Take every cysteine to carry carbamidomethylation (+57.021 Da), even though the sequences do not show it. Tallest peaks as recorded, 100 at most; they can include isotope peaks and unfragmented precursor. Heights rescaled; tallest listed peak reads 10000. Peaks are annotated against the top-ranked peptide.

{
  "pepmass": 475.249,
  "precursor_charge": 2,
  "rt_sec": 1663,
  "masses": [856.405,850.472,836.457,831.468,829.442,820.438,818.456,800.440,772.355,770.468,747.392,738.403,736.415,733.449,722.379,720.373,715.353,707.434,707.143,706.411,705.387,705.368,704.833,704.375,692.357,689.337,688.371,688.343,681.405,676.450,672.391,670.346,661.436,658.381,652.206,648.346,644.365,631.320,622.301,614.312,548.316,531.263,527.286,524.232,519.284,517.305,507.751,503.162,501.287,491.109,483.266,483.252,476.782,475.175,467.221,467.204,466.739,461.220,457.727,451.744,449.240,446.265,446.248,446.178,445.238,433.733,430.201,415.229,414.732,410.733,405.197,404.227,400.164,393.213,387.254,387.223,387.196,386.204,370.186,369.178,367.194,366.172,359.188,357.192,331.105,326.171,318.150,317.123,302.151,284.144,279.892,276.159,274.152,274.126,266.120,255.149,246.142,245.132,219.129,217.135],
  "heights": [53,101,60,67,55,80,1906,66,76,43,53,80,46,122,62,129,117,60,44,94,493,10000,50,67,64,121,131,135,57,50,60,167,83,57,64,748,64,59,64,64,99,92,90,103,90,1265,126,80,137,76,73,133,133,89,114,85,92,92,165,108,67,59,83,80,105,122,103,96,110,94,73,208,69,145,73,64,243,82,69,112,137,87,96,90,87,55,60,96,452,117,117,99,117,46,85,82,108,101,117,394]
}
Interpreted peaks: {"705.368": "y(6)", "818.456": "y(7)", "517.305": "y(4)", "648.346": "y(5)", "302.151": "b(3)", "217.135": "a(2)", "387.196": "y(3)-17", "404.227": "y(3)", "688.343": "y(6)-17", "274.152": "a(3)", "284.144": "b(3)-18", "245.132": "b(2)", "466.739": "p-17^2+", "800.440": "y(7)-18", "631.320": "y(5)-17"}
Interpretation: MIGMIQTR (probable)
Bond coverage: 5 of 7
Neutral mass: 948.483 Da

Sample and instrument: organism=Caulobacter vibrioides NA1000. The protease here was trypsin. Instrument: timsTOF Pro.